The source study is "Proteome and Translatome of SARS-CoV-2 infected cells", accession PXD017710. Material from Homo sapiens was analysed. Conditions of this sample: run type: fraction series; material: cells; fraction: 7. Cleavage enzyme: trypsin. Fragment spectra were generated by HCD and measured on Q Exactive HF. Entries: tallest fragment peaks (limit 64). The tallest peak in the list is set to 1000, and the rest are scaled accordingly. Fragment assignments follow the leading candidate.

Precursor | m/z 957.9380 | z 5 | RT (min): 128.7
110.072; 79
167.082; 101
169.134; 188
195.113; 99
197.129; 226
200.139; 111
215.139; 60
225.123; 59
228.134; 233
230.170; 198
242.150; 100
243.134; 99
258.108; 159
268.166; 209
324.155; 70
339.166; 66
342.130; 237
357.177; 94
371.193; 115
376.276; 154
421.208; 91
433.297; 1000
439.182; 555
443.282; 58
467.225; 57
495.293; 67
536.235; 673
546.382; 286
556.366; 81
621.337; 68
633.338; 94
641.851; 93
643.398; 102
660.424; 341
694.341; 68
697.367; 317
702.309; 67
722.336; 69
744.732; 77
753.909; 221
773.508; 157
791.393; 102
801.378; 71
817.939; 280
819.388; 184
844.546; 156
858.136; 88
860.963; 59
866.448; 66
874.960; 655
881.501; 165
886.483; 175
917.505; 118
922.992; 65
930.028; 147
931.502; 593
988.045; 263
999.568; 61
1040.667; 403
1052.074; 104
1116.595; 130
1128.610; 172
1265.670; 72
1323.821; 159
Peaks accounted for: 376.276: y1, 433.297: y2, 546.382: y3, 660.424: y4, 773.508: y5, 844.546: y6, 1040.667: y8, 1323.821: y11, 881.501: y15^2+, 930.028: y16^2+, 443.282: b2, 556.366: b3, 643.398: b4, 886.483: b6, 999.568: b7, 1128.610: b8, 1265.670: b9, 633.338: b9^2+, 697.367: b10^2+, 753.909: b11^2+, 817.939: b12^2+, 874.960: b13^2+, 931.502: b14^2+, 988.045: b15^2+, 1052.074: b16^2+, 1116.595: b17^2+, 866.448: b13-NH3^2+, 922.992: b14-NH3^2+, 169.134: VP-CO internal, 195.113: PP internal, 197.129: VP internal, 200.139: NL-CO internal, 215.139: LE-CO internal, 225.123: LE-H2O internal, 228.134: NL internal, 242.150: QL internal, 243.134: LE internal, 258.108: QE internal, 268.166: PVA internal, 324.155: PPE internal, 342.130: PED internal, 357.177: QDL internal, 371.193: IQE internal, 421.208: PPPE internal, 439.182: PPED internal, 495.293: PVALN internal, 536.235: PPPED internal, 110.072: immonium H, 230.170: tag ion
Peptide call: [TMT6plex]-VNLSQDLEHQLQNIIQELNLEILPPPEDPSVPVALNIGK[TMT6plex], probability 0.99
Mods: a TMT 6/10/11-plex tag on the N-terminus and a TMT 6/10/11-plex tag on K39; Molecular formula: C209[13C]8H356N52[15N]2O66; Error: +3.5 ppm; Explained intensity: 89%; Cleavages seen: 25 of 38; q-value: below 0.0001; Taxon: Homo sapiens; Stretches of unproven order: V1-N2, Q5-D6, L18-L23, P25-D28, P29-V31, P32-V33